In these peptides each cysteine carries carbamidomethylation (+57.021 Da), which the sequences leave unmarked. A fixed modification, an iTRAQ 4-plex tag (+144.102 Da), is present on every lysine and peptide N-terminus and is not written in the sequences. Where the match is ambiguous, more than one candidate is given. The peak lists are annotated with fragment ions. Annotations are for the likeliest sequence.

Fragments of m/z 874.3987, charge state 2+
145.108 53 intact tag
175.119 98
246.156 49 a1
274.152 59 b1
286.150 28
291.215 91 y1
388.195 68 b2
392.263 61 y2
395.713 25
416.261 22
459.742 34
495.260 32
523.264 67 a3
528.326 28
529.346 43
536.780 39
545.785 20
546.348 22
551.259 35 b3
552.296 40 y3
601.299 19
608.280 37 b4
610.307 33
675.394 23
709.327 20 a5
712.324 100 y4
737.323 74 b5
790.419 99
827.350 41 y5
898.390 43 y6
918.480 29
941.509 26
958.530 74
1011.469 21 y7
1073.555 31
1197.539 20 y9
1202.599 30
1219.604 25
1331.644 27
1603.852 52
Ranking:
1. ENYGELADCCTK, probability 99%
Mods: only the fixed ones
Mass error: +1.8 ppm
Explained intensity: 51%
Protein: Albumin (Alb, P07724)
Location: 106-117
Organism: Mus musculus
Measured neutral mass: 1746.783 Da

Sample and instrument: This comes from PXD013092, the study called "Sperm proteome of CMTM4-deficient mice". In terms of species, the sample is from Mus musculus. Conditions of this sample: material: sperm; itraq mix: Cmtm4 knockout and wild type. Digest: trypsin. Instrument for these spectra: Q Exactive.